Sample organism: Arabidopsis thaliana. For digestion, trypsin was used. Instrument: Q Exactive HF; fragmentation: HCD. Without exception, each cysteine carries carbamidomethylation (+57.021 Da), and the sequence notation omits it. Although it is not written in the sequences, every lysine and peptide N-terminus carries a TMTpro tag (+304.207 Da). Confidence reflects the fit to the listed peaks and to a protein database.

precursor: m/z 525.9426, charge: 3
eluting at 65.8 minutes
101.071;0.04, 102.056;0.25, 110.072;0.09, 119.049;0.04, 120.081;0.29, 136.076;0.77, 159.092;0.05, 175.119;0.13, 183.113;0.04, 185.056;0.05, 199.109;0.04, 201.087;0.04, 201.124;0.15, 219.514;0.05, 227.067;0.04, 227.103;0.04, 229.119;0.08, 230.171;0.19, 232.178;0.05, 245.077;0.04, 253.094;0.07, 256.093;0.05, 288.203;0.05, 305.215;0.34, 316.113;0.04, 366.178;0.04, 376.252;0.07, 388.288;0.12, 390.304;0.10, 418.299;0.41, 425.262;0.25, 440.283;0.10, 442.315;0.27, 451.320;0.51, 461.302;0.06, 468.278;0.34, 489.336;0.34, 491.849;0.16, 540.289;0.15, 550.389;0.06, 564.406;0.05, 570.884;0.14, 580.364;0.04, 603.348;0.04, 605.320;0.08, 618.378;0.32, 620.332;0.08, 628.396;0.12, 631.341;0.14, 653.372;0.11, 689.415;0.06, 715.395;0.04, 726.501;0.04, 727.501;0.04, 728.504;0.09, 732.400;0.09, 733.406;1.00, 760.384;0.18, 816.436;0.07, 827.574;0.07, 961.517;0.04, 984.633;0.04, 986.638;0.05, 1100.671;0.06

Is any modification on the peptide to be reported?
No, nothing to report.

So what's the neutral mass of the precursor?
A neutral mass of 1574.806 Da follows from (m/z − 1.00728) × 3.

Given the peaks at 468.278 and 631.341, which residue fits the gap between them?
Observed 163.063, residue mass 163.063, matched to tyrosine (Y).

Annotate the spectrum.
136.076: Imm-Y; 305.215: cleaved tag; 468.278: b1; 102.056: Imm-E; 425.262: y3; 760.384: b3; 540.289: y4; 631.341: b2; 175.119: y1; 653.372: y5; 440.283: a1; 110.072: Imm-H; 816.436: y6; 288.203: y2; 603.348: a2; 366.178: internal LDH

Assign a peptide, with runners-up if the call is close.
YYEYLDHLR
Estimated probability: 99%

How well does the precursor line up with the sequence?
The calculated m/z comes out at 525.9424, for an error of +0.4 ppm.

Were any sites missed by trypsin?
Zero.

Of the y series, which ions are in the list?
y1, y2, y3, y4, y5 and y6.